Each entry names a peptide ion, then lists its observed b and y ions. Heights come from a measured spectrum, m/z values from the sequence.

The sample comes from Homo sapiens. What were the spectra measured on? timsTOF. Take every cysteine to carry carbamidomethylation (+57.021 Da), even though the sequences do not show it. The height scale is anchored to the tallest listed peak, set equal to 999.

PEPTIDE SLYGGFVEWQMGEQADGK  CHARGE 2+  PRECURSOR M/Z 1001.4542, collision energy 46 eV
319.161 [583](y3) 364.187 [864](b3) 390.198 [895](y4)
478.230 [812](b5) 518.257 [541](y5) 625.298 [656](b6)
647.299 [489](y6) 704.321 [718](y7) 724.366 [312](b7)
835.361 [500](y8) 853.409 [999](b8) 963.420 [749](y9)
1149.499 [250](y10) 1167.547 [593](b10) 1278.542 [520](y11)
1377.610 [448](y12)

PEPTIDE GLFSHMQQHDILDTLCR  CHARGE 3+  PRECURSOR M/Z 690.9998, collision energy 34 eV
549.281 [973](y4) 635.814 [572](y10++) 647.804 [965](b11++)
664.308 [632](y5) 673.313 [401](b6) 761.859 [828](b13++)
765.364 [999](y12++) 777.392 [401](y6) 801.371 [854](b7)
812.383 [615](b14++) 833.893 [401](y13++) 890.476 [85](y7)
929.430 [546](b8) 950.943 [487](y15++) 1142.562 [470](y9)

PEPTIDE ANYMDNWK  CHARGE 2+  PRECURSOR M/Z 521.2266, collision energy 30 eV
333.192 [677](y2) 447.235 [958](y3) 562.262 [999](y4)
595.218 [859](b5) 693.302 [892](y5) 856.366 [512](y6)

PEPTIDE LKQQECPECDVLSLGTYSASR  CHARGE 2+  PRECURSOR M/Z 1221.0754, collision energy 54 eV
420.220 [592](y4) 741.353 [999](y7) 787.377 [697](b6)
854.437 [315](y8) 884.429 [565](b7) 941.469 [329](y9)
1153.621 [513](y11) 1500.682 [592](b12) 1700.798 [868](b14)

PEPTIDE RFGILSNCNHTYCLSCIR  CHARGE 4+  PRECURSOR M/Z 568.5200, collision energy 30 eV
288.203 [520](y2) 404.694 [804](y6++) 474.282 [641](b4)
535.266 [430](y4) 587.366 [154](b5) 648.350 [999](y5)
650.814 [447](b11++) 674.398 [634](b6) 732.346 [455](b12++)
799.337 [959](y12++) 808.380 [414](y6) 812.361 [414](b13++)
842.853 [877](y13++) 899.395 [707](y14++) 971.444 [260](y7)
1062.515 [382](b9) 1323.593 [171](y10)

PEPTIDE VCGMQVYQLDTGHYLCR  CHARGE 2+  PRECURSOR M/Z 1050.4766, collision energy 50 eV
317.128 [432](b3) 448.168 [346](b4) 576.227 [471](b5)
611.297 [500](y4) 675.295 [634](b6) 748.356 [999](y5)
805.377 [211](y6) 906.425 [547](y7) 1021.452 [509](y8)
1134.536 [442](y9) 1262.595 [192](y10) 1425.658 [221](y11)

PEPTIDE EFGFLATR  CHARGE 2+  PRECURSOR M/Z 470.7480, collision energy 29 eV
347.204 [767](y3) 460.288 [999](y4) 664.378 [293](y6)
766.377 [414](b7) 811.446 [262](y7)

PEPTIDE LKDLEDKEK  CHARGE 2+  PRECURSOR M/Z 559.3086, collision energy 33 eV
276.155 [171](y2) 404.250 [184](y3) 470.297 [116](b4)
519.277 [234](y4) 599.340 [113](b5) 648.320 [133](y5)
714.367 [216](b6) 761.404 [300](y6) 842.462 [146](b7)
876.431 [999](y7) 971.504 [164](b8) 1004.526 [184](y8)

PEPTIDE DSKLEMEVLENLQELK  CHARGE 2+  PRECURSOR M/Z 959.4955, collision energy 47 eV
331.161 [560](b3) 444.245 [856](b4) 517.298 [999](y4)
573.288 [560](b5) 704.328 [265](b6) 744.425 [255](y6)
833.371 [398](b7) 873.468 [560](y7) 986.552 [683](y8)
1045.523 [408](b9) 1085.620 [836](y9) 1214.663 [836](y10)
1587.830 [530](y13)

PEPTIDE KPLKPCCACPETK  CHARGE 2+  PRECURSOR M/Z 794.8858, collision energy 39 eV
248.160 [264](y2) 339.239 [999](b3) 467.334 [503](b4)
474.256 [340](y4) 564.387 [212](b5) 634.286 [139](y5)
705.324 [246](y6) 724.417 [184](b6) 865.354 [187](y7)
955.485 [177](b8) 1025.385 [114](y8) 1115.516 [198](b9)
1122.438 [295](y9) 1250.533 [76](y10) 1341.611 [215](b11)
1363.617 [163](y11)